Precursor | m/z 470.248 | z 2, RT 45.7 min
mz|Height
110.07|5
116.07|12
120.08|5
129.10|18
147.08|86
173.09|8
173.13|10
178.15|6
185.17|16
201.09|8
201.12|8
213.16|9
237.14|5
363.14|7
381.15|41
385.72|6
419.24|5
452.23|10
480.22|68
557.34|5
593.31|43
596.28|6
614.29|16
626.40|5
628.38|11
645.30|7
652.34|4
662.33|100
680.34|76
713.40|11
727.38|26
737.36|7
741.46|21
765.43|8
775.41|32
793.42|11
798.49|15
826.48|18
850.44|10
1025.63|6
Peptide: NEHVISIGA
P(correct): 99%
PTMs: none
Theoretical neutral mass: 938.4821 Da
Explained intensity: 71%
Protein: Zinc finger FYVE domain-containing protein 16 (ZFYVE16, Q7Z3T8)
Protein positions: 1274-1282
Stretches of unproven order: N1-H3
Labelled peaks: 110.07 = H immonium, 147.08 = y2+, 173.13 = internal IS-CO, 185.17 = internal VI-CO, 201.12 = internal IS, 213.16 = internal VI, 237.14 = internal HV, 363.14 = b3-H2O+, 381.15 = b3+, 452.23 = a4+, 480.22 = b4+, 593.31 = b5+, 652.34 = a6+, 662.33 = b6-H2O+, 680.34 = b6+, 765.43 = a7+, 775.41 = b7-H2O+, 793.42 = b7+, 850.44 = b8+

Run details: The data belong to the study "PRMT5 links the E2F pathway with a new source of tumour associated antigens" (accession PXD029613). Species of origin: Homo sapiens. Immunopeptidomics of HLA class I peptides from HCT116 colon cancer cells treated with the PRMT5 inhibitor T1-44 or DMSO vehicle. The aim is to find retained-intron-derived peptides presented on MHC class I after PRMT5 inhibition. Take into account that no protease digestion was applied to these peptides. Data acquired on Orbitrap Fusion Lumos.